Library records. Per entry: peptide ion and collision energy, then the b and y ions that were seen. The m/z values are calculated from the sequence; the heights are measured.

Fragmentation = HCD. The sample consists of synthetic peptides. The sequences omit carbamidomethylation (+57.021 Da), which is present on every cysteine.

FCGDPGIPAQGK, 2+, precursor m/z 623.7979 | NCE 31
500.283 (100) (y5)
767.441 (90) (y8)
308.106 (34) (b2)
480.155 (24) (b4)
939.489 (22) (y10)
747.313 (17) (b7)
332.193 (7) (y3)
204.134 (6) (y2)
670.388 (5) (y7)
365.128 (5) (b3)
384.224 (4) (y8^2)
882.468 (4) (y9)
403.230 (4) (y4)
634.229 (3) (b6)
613.367 (3) (y6)
550.264 (3) (y11^2)
147.113 (2) (y1)
1099.520 (2) (y11)
577.208 (1) (b5)
441.738 (1) (y9^2)
1043.462 (1) (b10)

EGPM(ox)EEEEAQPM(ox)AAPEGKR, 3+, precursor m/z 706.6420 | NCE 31
486.750 (100) (y9^2)
972.493 (44) (y9)
586.331 (36) (y5)
728.405 (19) (y7)
657.368 (11) (y6)
947.330 (10) (b8)
175.119 (9) (y1)
779.862 (6) (y14^2)
715.341 (6) (y13^2)
1018.367 (6) (b9)
360.235 (6) (y3)
293.669 (6) (y5^2)
818.287 (5) (b7)
844.383 (5) (y15^2)
1146.426 (5) (b10)
329.188 (5) (y6^2)
438.224 (4) (y8^2)
187.071 (4) (b2)
560.202 (3) (b5)
431.159 (3) (b4)
650.819 (3) (y12^2)
875.440 (3) (y8)
284.124 (3) (b3)

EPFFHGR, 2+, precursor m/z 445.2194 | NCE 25
369.199 (100) (y3)
232.140 (77) (y2)
516.268 (47) (y4)
663.336 (47) (y5)
380.698 (40) (y6^2)
332.172 (33) (y5^2)
258.638 (22) (y4^2)
175.119 (8) (y1)
715.320 (3) (b6)
227.103 (3) (b2)
760.389 (2) (y6)
374.171 (1) (b3)

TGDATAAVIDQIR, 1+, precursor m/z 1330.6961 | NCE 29
416.262 (100) (y3)
1057.600 (98) (y10)
175.119 (14) (y1)
687.331 (13) (b8)
588.262 (9) (b7)
1172.627 (7) (y11)
531.289 (5) (y4)
1043.500 (5) (b11)
1156.584 (4) (b12)
800.415 (4) (b9)
915.442 (3) (b10)
814.478 (3) (y7)
986.563 (3) (y9)
644.373 (3) (y5)

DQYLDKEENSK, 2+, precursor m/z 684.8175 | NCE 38
244.093 (100) (b2)
147.113 (40) (y1)
234.145 (33) (y2)
962.479 (23) (y8)
849.395 (21) (y7)
477.230 (17) (y4)
734.368 (16) (y6)
606.273 (15) (y5)
563.275 (15) (y9^2)
635.267 (13) (b5)
348.188 (12) (y3)

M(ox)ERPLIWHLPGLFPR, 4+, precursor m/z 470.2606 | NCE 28
343.703 (100) (y6^2)
686.398 (70) (y6)
272.172 (48) (y2)
540.276 (37) (b8^2)
419.240 (29) (y3)
589.346 (29) (y5)
673.856 (24) (b11^2)
596.818 (18) (b9^2)
942.487 (15) (b7)
730.398 (10) (b12^2)
532.324 (9) (y4)
756.407 (7) (b6)
175.119 (7) (y1)
643.323 (6) (b5)
561.814 (5) (y9^2)
210.124 (5) (y3^2)
799.482 (5) (y7)
360.520 (4) (b8^3)
471.747 (4) (b7^2)
433.186 (4) (b3)
468.774 (3) (y8^2)
400.245 (3) (y7^2)
618.356 (3) (y10^2)
577.667 (3) (y14^3)
136.589 (2) (y2^2)
1079.546 (2) (b8)
398.215 (2) (b9^3)
1192.630 (1) (b9)
322.165 (1) (b5^2)
217.097 (1) (b3^2)
645.345 (1) (b10^2)
936.541 (1) (y8)
378.707 (1) (b6^2)
449.573 (1) (b11^3)
534.652 (1) (y13^3)
723.424 (1) (y12^2)
482.619 (1) (y12^3)
803.932 (1) (b13^2)

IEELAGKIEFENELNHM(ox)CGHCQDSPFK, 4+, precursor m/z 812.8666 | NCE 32
243.134 (100) (b2)
372.177 (54) (b3)
478.266 (45) (y4)
391.234 (27) (y3)
147.113 (15) (y1)
760.297 (13) (y12^2)
881.382 (12) (y7)
817.319 (11) (y13^2)
922.069 (11) (y23^3)
873.861 (10) (y14^2)
1002.777 (9) (y25^3)
721.352 (8) (y6)
741.414 (8) (b7)
294.181 (8) (y2)
959.763 (8) (y24^3)
1254.522 (7) (y20^2)
485.261 (7) (b4)
995.404 (7) (y16^2)
1133.459 (7) (y18^2)
1235.493 (7) (y10)
593.293 (6) (y5)
1045.792 (5) (y26^3)
1059.925 (4) (y17^2)
691.768 (4) (y11^2)
1318.570 (4) (y21^2)
1382.529 (4) (y11)
879.382 (4) (y21^3)
983.541 (4) (b9)
556.298 (3) (b5)
1075.463 (3) (y9)
582.910 (3) (y14^3)
297.150 (3) (y5^2)
509.724 (2) (y8^2)
492.274 (2) (b9^2)

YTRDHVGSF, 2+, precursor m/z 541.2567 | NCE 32
673.305 (100) (b5)
415.201 (43) (b7^2)
337.156 (42) (b5^2)
458.717 (35) (b8^2)
166.086 (33) (y1)
772.374 (29) (b6)
386.690 (26) (b6^2)
253.118 (23) (y2)
829.395 (14) (b7)
536.246 (13) (b4)
310.140 (9) (y3)
918.443 (6) (y8)
817.395 (6) (y7)
409.201 (5) (y7^2)
409.208 (5) (y4)
916.427 (4) (b8)
459.725 (3) (y8^2)
421.219 (3) (b3)
546.267 (3) (y5)
661.294 (2) (y6)
265.118 (1) (b2)

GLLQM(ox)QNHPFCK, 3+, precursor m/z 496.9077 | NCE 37
551.265 (100) (y4)
307.143 (61) (y2)
171.113 (30) (b2)
454.212 (22) (y3)
147.113 (18) (y1)
802.366 (12) (y6)
539.234 (10) (y8^2)
688.324 (9) (y5)
1077.460 (7) (y8)
276.136 (7) (y4^2)
930.425 (7) (y7)
284.197 (4) (b3)
659.805 (3) (y10^2)
344.665 (3) (y5^2)
465.716 (2) (y7^2)
401.687 (2) (y6^2)
603.263 (2) (y9^2)

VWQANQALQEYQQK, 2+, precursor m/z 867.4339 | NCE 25
286.155 (100) (b2)
1320.654 (98) (y11)
1007.516 (92) (y8)
823.394 (81) (y6)
414.214 (79) (b3)
1249.617 (76) (y10)
936.479 (73) (y7)
695.336 (62) (y5)
566.293 (58) (y4)
724.860 (52) (y12^2)
1448.713 (41) (y12)
1135.574 (37) (y9)
403.230 (35) (y3)
485.251 (35) (b4)
275.171 (29) (y2)
817.900 (29) (y13^2)
727.352 (24) (b6)
798.389 (21) (b7)
599.294 (21) (b5)
147.113 (16) (y1)
911.473 (14) (b8)
1168.575 (10) (b10)
1039.532 (8) (b9)
1331.638 (8) (b11)
625.312 (5) (y10^2)
1459.696 (4) (b12)
660.831 (2) (y11^2)
1587.755 (2) (b13)
568.291 (1) (y9^2)

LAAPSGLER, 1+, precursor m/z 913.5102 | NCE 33
175.119 (100) (y1)
658.352 (24) (y6)
497.272 (18) (b6)
610.356 (14) (b7)
256.166 (13) (b3)
474.267 (12) (y4)
729.389 (12) (y7)
185.128 (10) (b2)